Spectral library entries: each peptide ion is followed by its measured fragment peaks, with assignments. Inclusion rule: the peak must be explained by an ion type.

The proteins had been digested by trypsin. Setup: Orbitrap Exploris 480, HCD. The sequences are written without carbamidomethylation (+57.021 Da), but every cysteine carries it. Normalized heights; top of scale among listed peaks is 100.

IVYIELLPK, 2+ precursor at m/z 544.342
(129.102;10) y(1)-H2O
(130.087;3) y(1)-NH3
(136.076;29) imm Y
(147.113;10) y(1)
(185.165;100) a(2)
(199.180;23) int. LL-CO
(211.144;2) int. LP
(213.160;34) b(2)
(215.140;3) int. IE-CO
(226.155;8) y(2)-H2O
(227.175;8) int. LL
(235.145;5) int. VY-CO
(243.134;14) int. IE
(244.165;60) y(2)
(249.159;19) int. YI-CO
(263.139;3) int. VY
(277.154;14) int. YI
(338.206;2) int. IEL-H2O
(356.219;15) int. IEL
(357.252;10) y(3)
(376.224;5) b(3)
(406.197;31) int. YIE
(469.301;3) int. IELL
(470.333;6) y(4)
(505.266;3) int. VYIE
(519.281;34) int. YIEL
(581.369;2) y(5)-H2O
(599.377;13) y(5)
(618.350;4) b(5)
(712.459;15) y(6)
(731.429;2) b(6)
(875.523;41) y(7)
(974.588;9) y(8)
Probability correct: 99%

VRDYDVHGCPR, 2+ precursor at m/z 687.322
(175.119;34) y(1)
(239.149;39) b(2)-NH3
(255.145;29) y(2)-NH3
(272.168;29) y(2)
(371.202;21) b(3)
(489.217;26) y(4)
(626.278;26) y(5)
(649.292;76) b(5)
(678.321;33) prec-H2O^2
(678.808;100) prec-NH3^2
(725.348;83) y(6)
(1003.435;25) y(8)
(1118.458;44) y(9)
Probability correct: 99%

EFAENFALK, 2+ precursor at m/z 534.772
(120.081;100) imm F
(129.102;83) y(1)-H2O
(130.086;40) y(1)-NH3
(147.113;67) y(1)
(249.124;49) a(2)
(260.197;23) y(2)
(314.208;18) y(3)-NH3
(331.235;14) y(3)
(333.155;11) int. NFA
(478.306;11) y(4)
(592.346;24) y(5)
(703.382;10) y(6)-H2O
(721.391;26) y(6)
(792.425;40) y(7)
Probability correct: 99%

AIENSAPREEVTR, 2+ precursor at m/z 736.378
(157.134;84) a(2)
(175.119;84) y(1)
(185.128;46) b(2)
(244.093;7) int. EN
(259.140;11) y(2)-NH3
(276.167;7) y(2)
(314.168;12) b(3)
(375.236;33) y(3)
(435.227;11) y(7)-NH3^2
(443.740;16) y(7)^2
(479.258;8) y(8)^2
(497.233;7) b(5)-H2O
(504.275;20) y(4)
(515.247;7) b(5)
(522.774;16) y(9)^2
(571.284;15) y(10)-NH3^2
(579.797;100) y(10)^2
(633.311;9) y(5)
(644.316;17) y(11)^2
(727.374;40) prec-H2O^2
(727.868;64) prec-NH3^2
(839.437;6) b(8)
(869.449;80) y(7)-NH3
(886.462;9) y(7)
(940.479;37) y(8)-NH3
(968.475;10) b(9)
(1027.514;30) y(9)-NH3
(1097.518;29) b(10)
(1141.561;28) y(10)-NH3
(1196.598;11) b(11)
(1269.627;16) y(11)-H2O
(1270.600;38) y(11)-NH3
(1279.619;9) b(12)-H2O
(1297.625;34) b(12)
Probability correct: 99%

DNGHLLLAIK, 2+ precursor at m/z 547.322
(129.102;47) y(1)-H2O
(130.086;55) y(1)-NH3
(147.113;100) y(1)
(157.134;4) int. LA-CO
(167.093;5) int. GH-CO
(185.129;5) int. LA
(195.087;11) int. GH
(202.082;4) a(2)
(212.067;4) b(2)-H2O
(213.051;4) b(2)-NH3
(227.174;5) int. LL
(230.077;12) b(2)
(242.186;5) y(2)-H2O
(251.150;4) int. HL
(260.197;29) y(2)
(298.212;9) int. LLA
(308.172;6) int. GHL
(309.130;5) int. NGH
(331.233;17) y(3)
(340.261;6) int. LLL
(396.163;15) a(4)
(404.277;23) y(7)^2
(407.132;5) b(4)-NH3
(411.298;11) int. LLLA
(421.258;4) int. GHLL
(424.157;33) b(4)
(432.788;15) y(8)^2
(444.317;14) y(4)
(481.296;4) y(9)-NH3^2
(489.809;11) y(9)^2
(520.215;10) b(5)-NH3
(537.242;35) b(5)
(538.322;5) prec-H2O^2
(538.811;17) prec-NH3^2
(557.404;23) y(5)
(622.328;9) a(6)
(633.299;10) b(6)-NH3
(650.328;37) b(6)
(670.487;36) y(6)
(746.387;12) b(7)-NH3
(763.410;36) b(7)
(806.449;7) a(8)
(807.548;7) y(7)
(816.439;6) b(8)-H2O
(817.425;14) b(8)-NH3
(834.449;53) b(8)
(864.566;11) y(8)
(947.524;6) b(9)
Probability correct: 99%

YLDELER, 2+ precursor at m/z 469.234
(136.076;100) imm Y
(175.119;16) y(1)
(201.123;7) int. LD-CO
(229.119;3) int. LD
(245.076;4) int. DE
(249.159;32) a(2)
(277.155;3) b(2)
(287.136;3) y(2)-NH3
(358.163;3) int. LDE
(400.220;2) y(3)-NH3
(417.245;7) y(3)
(528.278;2) y(4)-H2O
(546.288;14) y(4)
(644.290;2) y(5)-NH3
(661.315;61) y(5)
(774.398;21) y(6)
Probability correct: 98%